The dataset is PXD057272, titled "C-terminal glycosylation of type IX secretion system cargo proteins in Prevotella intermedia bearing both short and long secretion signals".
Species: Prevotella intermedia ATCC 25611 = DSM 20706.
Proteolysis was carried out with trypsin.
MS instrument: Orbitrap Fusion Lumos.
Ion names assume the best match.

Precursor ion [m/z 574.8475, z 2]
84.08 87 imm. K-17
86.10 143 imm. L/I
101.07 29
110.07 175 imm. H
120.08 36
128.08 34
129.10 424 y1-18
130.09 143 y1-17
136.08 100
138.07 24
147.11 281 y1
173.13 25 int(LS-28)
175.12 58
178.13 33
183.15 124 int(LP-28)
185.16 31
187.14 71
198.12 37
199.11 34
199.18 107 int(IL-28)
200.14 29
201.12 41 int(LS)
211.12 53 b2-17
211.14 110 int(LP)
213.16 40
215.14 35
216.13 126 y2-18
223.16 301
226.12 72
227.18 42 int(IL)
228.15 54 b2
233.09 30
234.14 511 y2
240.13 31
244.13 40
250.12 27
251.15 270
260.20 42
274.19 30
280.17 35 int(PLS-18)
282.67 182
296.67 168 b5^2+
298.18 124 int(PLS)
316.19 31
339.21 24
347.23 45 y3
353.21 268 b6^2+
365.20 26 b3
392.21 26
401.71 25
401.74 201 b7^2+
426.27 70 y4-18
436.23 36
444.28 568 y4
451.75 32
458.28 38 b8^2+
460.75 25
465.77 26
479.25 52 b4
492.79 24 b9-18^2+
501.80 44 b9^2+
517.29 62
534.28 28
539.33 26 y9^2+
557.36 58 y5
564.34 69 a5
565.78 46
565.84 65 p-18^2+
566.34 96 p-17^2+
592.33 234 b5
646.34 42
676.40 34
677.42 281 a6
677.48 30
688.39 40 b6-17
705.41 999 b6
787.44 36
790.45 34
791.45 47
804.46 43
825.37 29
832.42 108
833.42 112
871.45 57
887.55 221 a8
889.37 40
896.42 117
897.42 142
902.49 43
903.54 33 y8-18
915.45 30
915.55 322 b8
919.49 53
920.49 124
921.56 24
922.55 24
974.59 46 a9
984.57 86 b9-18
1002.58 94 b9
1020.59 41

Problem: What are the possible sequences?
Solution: ARHNILPLSK
Confidence in the match: near certain
Not ruled out: none close

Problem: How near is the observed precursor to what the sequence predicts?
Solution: -1.9 ppm, based on a calculated m/z of 574.8486.